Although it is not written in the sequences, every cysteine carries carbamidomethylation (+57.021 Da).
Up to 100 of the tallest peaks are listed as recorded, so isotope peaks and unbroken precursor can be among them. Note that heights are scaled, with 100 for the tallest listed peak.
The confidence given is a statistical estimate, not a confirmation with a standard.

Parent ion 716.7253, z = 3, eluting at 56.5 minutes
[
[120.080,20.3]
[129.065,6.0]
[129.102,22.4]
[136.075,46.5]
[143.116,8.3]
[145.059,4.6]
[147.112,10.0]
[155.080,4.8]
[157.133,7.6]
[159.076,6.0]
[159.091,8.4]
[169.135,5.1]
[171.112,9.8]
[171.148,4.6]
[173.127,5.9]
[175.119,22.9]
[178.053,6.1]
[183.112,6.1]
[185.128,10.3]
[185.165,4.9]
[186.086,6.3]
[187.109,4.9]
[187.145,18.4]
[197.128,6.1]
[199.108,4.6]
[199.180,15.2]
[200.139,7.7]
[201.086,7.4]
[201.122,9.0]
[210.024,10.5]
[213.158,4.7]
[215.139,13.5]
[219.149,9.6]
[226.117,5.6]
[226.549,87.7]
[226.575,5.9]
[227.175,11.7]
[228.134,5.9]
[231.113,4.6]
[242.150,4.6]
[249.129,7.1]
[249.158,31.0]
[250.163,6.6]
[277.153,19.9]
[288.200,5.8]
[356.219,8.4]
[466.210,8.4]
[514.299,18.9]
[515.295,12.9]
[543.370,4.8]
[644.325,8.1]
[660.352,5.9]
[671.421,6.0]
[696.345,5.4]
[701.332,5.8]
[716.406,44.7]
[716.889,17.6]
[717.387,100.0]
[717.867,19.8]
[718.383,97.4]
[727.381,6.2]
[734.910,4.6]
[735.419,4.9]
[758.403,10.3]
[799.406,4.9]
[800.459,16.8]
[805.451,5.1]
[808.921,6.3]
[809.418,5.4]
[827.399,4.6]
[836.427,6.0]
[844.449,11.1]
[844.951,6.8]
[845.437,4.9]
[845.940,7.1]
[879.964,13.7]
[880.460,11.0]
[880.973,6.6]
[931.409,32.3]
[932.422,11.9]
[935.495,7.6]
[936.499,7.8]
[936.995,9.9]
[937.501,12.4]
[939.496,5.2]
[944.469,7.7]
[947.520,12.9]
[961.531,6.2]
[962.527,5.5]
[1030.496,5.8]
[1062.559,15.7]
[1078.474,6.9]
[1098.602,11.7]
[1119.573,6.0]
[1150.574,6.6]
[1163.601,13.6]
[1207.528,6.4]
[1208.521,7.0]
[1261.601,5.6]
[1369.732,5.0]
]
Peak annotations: 120.080 -> F immonium, 129.102 -> y1-H2O, 136.075 -> Y immonium, 147.112 -> y1, 249.158 -> a2, 250.163 -> a2 iso1, 277.153 -> b2, 514.299 -> y5, 758.403 -> y14(2+), 805.451 -> y7, 808.921 -> y15(2+), 809.418 -> y15(2+) iso1, 844.449 -> y16(2+), 844.951 -> y16(2+) iso1, 879.964 -> y17(2+), 880.460 -> y17(2+) iso1, 936.499 -> y18(2+), 936.995 -> y18(2+) iso1, 937.501 -> y18(2+) iso2, 961.531 -> y9, 962.527 -> y9 iso1, 1098.602 -> y10
Sequence: YLLAATFGNVHGVYKPGNVK
How sure: 99%
Modifications: none
Explained intensity: 24%
Bond coverage: 10 of 19
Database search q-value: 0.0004

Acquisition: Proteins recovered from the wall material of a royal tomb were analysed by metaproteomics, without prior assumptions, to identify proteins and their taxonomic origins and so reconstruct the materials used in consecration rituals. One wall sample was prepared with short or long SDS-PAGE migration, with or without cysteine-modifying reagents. Sample conditions: material: tomb wall material. Proteins were proteolysed with trypsin. Instrument used: Orbitrap Exploris 480.